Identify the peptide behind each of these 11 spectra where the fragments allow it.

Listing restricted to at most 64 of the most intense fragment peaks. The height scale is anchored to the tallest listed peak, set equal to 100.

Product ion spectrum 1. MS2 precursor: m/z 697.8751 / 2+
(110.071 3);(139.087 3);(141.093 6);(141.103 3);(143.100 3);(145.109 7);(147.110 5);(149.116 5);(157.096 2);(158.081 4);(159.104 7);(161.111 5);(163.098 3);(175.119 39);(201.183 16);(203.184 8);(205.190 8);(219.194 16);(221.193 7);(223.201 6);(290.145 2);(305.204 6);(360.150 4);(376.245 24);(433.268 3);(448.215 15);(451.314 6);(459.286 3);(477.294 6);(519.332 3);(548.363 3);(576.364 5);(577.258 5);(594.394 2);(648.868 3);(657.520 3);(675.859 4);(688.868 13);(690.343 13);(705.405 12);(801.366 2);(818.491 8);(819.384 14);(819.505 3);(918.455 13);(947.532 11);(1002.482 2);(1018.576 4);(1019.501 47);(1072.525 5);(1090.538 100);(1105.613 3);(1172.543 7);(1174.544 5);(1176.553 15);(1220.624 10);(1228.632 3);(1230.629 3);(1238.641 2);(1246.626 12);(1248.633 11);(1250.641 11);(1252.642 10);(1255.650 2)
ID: (itraq8)-ATVELEASDR
Confidence in the match: 0.99
Observed mass: 1393.736 Da
Fragment assignments: 175.119 = y1+ | 290.145 = y2+ | 448.215 = y4+ | 577.258 = y5+ | 690.343 = y6+ | 819.384 = y7+ | 918.455 = y8+ | 1019.501 = y9+ | 376.245 = b1+ | 477.294 = b2+ | 576.364 = b3+ | 705.405 = b4+ | 818.491 = b5+ | 947.532 = b6+ | 1018.576 = b7+ | 1105.613 = b8+ | 1220.624 = b9+ | 360.150 = y3-NH3+ | 801.366 = y7-H2O+ | 1002.482 = y9-NH3+ | 459.286 = b2-H2O+ | 548.363 = a3+ | 688.868 = p-H2O++ | 819.505 = b5+ isotope

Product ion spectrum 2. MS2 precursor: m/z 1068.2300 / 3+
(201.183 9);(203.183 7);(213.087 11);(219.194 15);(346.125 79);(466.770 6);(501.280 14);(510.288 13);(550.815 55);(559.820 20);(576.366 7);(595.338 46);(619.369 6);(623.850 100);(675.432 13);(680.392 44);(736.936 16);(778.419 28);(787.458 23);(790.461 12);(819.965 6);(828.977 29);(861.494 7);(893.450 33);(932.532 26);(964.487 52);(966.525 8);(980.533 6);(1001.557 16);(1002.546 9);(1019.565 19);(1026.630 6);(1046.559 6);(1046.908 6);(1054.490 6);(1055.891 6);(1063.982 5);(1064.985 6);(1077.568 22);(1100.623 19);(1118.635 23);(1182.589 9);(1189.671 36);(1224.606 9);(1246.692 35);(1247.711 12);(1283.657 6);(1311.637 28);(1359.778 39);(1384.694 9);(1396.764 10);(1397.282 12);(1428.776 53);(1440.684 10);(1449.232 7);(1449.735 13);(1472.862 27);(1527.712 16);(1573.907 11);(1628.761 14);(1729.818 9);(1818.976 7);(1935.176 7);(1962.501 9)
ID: (itraq8)-TGIVDAASVAGLLTTSESM(ox)IADK(itraq8)PDD picked at isotope +1
Confidence in the match: 0.99
Observed mass: 3201.668 Da (M+1 peak)
Fragment assignments: 346.125 = y3+ | 778.419 = y4+ | 893.450 = y5+ | 964.487 = y6+ | 1077.568 = y7+ | 1224.606 = y8+ | 1311.637 = y9+ | 1440.684 = y10+ | 1527.712 = y11+ | 1628.761 = y12+ | 1729.818 = y13+ | 576.366 = b3+ | 675.432 = b4+ | 790.461 = b5+ | 861.494 = b6+ | 932.532 = b7+ | 1019.565 = b8+ | 1118.635 = b9+ | 1189.671 = b10+ | 1246.692 = b11+ | 1359.778 = b12+ | 1472.862 = b13+ | 1573.907 = b14+ | 1428.776 = b23++ | 1001.557 = b8-H2O+ | 1100.623 = b9-H2O+ | 1046.559 = p-CH4SO+++ | 213.087 = int PD | 619.369 = int ADK(itraq8) | 1002.546 = b8-H2O+ isotope | 1046.908 = p-CH4SO+++ isotope | 1247.711 = b11+ isotope

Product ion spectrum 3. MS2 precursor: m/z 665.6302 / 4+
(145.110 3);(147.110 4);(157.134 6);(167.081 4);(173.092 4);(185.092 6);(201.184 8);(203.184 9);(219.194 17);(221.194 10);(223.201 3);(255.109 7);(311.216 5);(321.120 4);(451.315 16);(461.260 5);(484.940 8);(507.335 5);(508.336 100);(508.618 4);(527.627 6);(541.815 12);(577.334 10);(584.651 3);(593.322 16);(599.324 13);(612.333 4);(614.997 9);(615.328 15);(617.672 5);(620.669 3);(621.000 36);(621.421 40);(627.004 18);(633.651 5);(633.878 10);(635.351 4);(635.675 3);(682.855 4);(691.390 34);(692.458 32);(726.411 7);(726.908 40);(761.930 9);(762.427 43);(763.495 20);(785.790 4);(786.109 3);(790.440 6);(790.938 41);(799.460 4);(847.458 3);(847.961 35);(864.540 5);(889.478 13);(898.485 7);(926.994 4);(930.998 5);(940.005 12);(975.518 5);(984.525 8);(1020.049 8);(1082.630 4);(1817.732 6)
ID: (itraq8)-EK(itraq8)TDALDAAGNTTAAIGK(itraq8)
Confidence in the match: 0.99
Observed mass: 2658.492 Da
Fragment assignments: 451.315 = y1+ | 508.336 = y2+ | 621.421 = y3+ | 311.216 = y3++ | 692.458 = y4+ | 763.495 = y5+ | 864.540 = y6+ | 1082.630 = b4+ | 541.815 = b4++ | 577.334 = b5++ | 633.878 = b6++ | 691.390 = b7++ | 726.908 = b8++ | 762.427 = b9++ | 790.938 = b10++ | 847.961 = b11++ | 898.485 = b12++ | 984.525 = b14++ | 1020.049 = b15++ | 889.478 = b12-H2O++ | 940.005 = b13-H2O++ | 975.518 = b14-H2O++ | 173.092 = int TA

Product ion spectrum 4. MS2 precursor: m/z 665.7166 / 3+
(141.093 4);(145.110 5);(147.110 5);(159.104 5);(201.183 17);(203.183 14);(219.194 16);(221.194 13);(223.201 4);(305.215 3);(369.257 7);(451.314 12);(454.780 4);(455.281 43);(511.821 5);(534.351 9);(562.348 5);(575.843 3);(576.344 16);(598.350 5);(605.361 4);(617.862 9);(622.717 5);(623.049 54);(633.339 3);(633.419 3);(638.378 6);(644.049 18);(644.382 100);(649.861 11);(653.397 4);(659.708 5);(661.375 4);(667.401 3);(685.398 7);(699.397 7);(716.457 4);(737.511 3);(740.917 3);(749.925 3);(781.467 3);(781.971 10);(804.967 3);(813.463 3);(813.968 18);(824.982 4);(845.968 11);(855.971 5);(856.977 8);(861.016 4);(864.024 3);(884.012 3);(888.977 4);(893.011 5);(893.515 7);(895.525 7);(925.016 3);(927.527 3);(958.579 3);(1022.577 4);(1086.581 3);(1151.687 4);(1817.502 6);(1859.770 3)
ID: (itraq8)-K(itraq8)GDIEM(ox)VM(ox)K(itraq8)
Confidence in the match: 0.99
Observed mass: 1994.128 Da
Fragment assignments: 451.314 = y1+ | 598.350 = y2+ | 1086.581 = y6+ | 737.511 = b1+ | 369.257 = b1++ | 455.281 = b3++ | 511.821 = b4++ | 1151.687 = b5+ | 576.344 = b5++ | 649.861 = b6++ | 699.397 = b7++ | 534.351 = y2-CH4SO+ | 633.419 = y3-CH4SO+ | 1022.577 = y6-CH4SO+ | 644.382 = p-CH4SO+++ | 659.708 = p-H2O+++ | 305.215 = intact tag

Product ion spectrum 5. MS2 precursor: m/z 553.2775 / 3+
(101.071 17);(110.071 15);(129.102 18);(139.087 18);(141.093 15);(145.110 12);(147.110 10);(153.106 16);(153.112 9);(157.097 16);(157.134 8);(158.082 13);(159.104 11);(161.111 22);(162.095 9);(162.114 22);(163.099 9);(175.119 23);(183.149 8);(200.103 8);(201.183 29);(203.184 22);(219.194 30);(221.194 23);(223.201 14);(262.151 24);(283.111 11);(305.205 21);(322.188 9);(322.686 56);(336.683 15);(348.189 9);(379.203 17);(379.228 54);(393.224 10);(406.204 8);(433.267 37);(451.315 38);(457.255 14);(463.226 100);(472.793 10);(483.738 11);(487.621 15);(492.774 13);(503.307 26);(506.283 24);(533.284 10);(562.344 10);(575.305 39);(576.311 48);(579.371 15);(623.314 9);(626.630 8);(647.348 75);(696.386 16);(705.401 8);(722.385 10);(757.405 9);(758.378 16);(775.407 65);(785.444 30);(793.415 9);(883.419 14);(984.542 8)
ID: (itraq8)-SNS(ph)PIQALGGSSR
Confidence in the match: 0.95
Observed mass: 1656.811 Da
Fragment assignments: 175.119 = y1+ | 262.151 = y2+ | 406.204 = y4+ | 463.226 = y5+ | 576.311 = y6+ | 647.348 = y7+ | 775.407 = y8+ | 506.283 = b2+ | 883.419 = b5+ | 758.378 = y8-NH3+ | 379.203 = y8-H2O++ | 575.305 = b3-H3PO4+ | 785.444 = b5-H3PO4+ | 984.542 = b7-H3PO4+ | 101.071 = Imm-Q

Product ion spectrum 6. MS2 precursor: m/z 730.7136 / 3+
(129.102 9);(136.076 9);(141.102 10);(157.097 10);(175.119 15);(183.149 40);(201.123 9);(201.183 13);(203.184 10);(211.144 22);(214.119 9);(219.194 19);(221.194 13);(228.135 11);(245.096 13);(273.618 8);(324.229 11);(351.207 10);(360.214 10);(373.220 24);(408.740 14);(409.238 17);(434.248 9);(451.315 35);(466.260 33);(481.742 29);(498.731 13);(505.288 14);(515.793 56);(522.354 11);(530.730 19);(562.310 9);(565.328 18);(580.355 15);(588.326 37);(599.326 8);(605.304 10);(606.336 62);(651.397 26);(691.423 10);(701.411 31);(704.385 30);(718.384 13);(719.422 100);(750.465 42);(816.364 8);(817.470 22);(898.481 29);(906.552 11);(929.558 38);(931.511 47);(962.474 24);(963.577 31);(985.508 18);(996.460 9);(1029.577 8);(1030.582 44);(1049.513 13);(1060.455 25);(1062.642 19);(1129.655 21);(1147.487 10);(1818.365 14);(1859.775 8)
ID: unidentified
Observed mass: 2189.119 Da

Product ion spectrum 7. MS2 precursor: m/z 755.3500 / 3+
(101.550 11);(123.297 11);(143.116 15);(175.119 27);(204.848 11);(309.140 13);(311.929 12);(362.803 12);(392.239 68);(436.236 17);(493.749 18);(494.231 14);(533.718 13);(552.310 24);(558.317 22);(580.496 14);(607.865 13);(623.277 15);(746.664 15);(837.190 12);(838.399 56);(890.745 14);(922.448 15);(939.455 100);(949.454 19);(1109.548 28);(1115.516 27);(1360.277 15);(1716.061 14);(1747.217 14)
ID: unknown
Observed mass: 2263.028 Da

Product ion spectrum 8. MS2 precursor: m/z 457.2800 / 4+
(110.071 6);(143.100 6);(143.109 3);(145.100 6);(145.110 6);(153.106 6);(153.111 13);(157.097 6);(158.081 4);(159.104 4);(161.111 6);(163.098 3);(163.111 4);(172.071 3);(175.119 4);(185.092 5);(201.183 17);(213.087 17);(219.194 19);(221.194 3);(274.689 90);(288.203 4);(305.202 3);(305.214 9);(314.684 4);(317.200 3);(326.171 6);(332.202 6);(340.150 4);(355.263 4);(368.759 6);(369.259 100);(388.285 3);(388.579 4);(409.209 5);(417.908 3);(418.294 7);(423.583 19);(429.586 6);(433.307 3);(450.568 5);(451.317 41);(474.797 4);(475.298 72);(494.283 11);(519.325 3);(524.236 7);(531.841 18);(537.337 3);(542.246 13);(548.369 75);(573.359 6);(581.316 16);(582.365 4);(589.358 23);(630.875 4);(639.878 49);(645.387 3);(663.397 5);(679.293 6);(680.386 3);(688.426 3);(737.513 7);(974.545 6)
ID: (itraq8)-K(itraq8)PDLTDPK(itraq8)
Confidence in the match: 0.99
Observed mass: 1825.091 Da
Fragment assignments: 451.317 = y1+ | 548.369 = y2+ | 274.689 = y2++ | 663.397 = y3+ | 332.202 = y3++ | 737.513 = b1+ | 369.259 = b1++ | 475.298 = b3++ | 531.841 = b4++ | 582.365 = b5++ | 639.878 = b6++ | 433.307 = y1-H2O+ | 645.387 = y3-H2O+ | 974.545 = y6-H2O+ | 573.359 = b5-H2O++ | 630.875 = b6-H2O++ | 185.092 = int PD-CO | 213.087 = int PD | 326.171 = int PDL | 542.246 = int PDLTD | 305.214 = intact tag

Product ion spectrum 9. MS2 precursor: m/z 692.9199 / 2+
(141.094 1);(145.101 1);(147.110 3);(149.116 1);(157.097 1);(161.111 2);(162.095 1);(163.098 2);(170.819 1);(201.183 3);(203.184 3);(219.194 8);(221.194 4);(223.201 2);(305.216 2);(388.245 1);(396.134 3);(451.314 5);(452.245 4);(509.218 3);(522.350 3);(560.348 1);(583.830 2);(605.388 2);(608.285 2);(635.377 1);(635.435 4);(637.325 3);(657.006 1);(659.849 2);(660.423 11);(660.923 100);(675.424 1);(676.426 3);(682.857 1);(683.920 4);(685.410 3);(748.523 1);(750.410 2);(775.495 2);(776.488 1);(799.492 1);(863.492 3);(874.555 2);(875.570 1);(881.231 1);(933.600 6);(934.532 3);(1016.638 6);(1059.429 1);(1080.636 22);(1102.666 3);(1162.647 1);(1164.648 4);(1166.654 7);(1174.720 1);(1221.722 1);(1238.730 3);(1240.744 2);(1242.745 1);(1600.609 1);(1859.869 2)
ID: no confident match
Observed mass: 1383.825 Da

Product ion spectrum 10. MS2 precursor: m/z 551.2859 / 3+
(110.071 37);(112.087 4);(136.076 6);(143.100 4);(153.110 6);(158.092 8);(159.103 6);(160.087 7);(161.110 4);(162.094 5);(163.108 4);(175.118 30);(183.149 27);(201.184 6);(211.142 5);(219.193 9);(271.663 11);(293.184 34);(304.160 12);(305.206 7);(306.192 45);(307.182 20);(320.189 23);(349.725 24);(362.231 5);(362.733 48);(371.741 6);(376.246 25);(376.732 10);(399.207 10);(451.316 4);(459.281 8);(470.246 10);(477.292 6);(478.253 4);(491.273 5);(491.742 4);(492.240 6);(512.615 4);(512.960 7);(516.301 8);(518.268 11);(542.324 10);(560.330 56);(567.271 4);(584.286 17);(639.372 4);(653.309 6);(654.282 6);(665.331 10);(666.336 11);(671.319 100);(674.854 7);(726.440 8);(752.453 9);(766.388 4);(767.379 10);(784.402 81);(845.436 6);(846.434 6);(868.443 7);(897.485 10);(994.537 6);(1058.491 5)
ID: (itraq8)-ATT(ph)PIISNASHR
Confidence in the match: 0.95
Observed mass: 1650.836 Da
Fragment assignments: 175.118 = y1+ | 399.207 = y3+ | 470.246 = y4+ | 584.286 = y5+ | 671.319 = y6+ | 784.402 = y7+ | 897.485 = y8+ | 994.537 = y9+ | 376.246 = b1+ | 477.292 = b2+ | 868.443 = b5+ | 158.092 = y1-NH3+ | 653.309 = y6-H2O+ | 766.388 = y7-H2O+ | 767.379 = y7-NH3+ | 459.281 = b2-H2O+ | 560.330 = b3-H3PO4+ | 183.149 = int PI-CO | 211.142 = int PI | 110.071 = Imm-H | 112.087 = Imm-R-NH3 | 305.206 = intact tag

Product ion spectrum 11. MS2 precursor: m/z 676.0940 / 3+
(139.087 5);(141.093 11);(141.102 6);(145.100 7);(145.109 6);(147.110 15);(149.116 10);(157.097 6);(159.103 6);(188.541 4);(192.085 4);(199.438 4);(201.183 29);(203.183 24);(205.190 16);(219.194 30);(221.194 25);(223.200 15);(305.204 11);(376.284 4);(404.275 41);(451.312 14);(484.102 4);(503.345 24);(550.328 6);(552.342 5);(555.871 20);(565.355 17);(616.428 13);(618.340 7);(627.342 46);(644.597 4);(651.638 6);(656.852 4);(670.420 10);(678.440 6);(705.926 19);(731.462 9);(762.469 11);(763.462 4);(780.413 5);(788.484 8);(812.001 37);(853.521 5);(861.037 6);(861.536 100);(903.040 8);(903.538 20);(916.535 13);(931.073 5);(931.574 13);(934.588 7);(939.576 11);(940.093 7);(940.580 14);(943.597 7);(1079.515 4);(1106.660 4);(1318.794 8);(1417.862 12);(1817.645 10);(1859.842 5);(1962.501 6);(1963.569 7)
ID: (itraq8)-VVLGQDK(itraq8)LNK(itraq8)
Confidence in the match: 0.99
Observed mass: 2025.260 Da
Fragment assignments: 451.312 = y1+ | 565.355 = y2+ | 678.440 = y3+ | 555.871 = y4++ | 705.926 = y7++ | 762.469 = y8++ | 812.001 = y9++ | 404.275 = b1+ | 503.345 = b2+ | 616.428 = b3+ | 916.535 = b6+ | 731.462 = b8++ | 788.484 = b9++ | 376.284 = a1+ | 670.420 = p-NH3+++

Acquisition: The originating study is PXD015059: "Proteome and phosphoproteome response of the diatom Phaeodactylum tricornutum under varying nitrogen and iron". The sample was obtained from Phaeodactylum tricornutum. Analysis was carried out on LTQ Orbitrap Velos.